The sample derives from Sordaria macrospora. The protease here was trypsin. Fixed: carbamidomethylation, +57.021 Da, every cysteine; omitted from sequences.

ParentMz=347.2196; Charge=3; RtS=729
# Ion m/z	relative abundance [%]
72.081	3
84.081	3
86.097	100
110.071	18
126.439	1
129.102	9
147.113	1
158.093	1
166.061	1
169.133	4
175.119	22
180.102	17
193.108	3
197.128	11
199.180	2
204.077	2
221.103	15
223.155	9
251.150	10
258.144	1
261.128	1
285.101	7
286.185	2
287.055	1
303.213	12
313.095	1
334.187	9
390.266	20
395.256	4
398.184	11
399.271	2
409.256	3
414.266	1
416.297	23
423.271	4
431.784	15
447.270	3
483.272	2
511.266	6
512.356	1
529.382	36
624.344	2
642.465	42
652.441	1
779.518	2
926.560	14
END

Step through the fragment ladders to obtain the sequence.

The precursor at m/z 347.2196 with charge 3+ has a neutral mass of 1038.637 Da.

From the C-terminus, the y series, with water plus one proton (19.018) as its origin:
y1 175.119: +156.101 = R
y2 303.213: +128.094 = K
y3 416.297: +113.084 = L/I
y4 529.382: +113.085 = L/I
y5 642.465: +113.083 = L/I
y6 779.518: +137.053 = H
y7 926.560: +147.042 = M(+15.99)
Step from the final y ion to the whole peptide (MH+): 113.08 = L/I

From the N-terminus, the b series, with one proton (1.007) as its origin:
b2 261.128: +260.121 = a gap, perhaps L/I + M(+15.99), or P + Y
b3 398.184: +137.056 = H
b4 511.266: +113.082 = L/I
b5 624.344: +113.078 = L/I
Beyond the last b ion, up to the whole peptide (MH+, less water): 397.29 = residues not identified by this step

The peptide in the match is LM[Oxidation]HLLLKR, at 1038.637 Da by calculation. These steps cannot tell L from I.

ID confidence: 99%
What each peak is:
- 84.081: imm(K-NH3)
- 86.097: imm(L/I)
- 110.071: imm(H)
- 158.093: y1-NH3
- 175.119: y1
- 197.128: b2-CH4SO
- 223.155: internal-HL-CO
- 251.150: internal-HL
- 261.128: b2
- 285.101: internal-M[Oxidation]H
- 286.185: y2-NH3
- 303.213: y2
- 334.187: b3-CH4SO
- 390.266: y6^2
- 398.184: b3
- 399.271: y3-NH3
- 416.297: y3
- 447.270: b4-CH4SO
- 483.272: a4
- 511.266: b4
- 512.356: y4-NH3
- 529.382: y4
- 624.344: b5
- 642.465: y5
- 779.518: y6
- 926.560: y7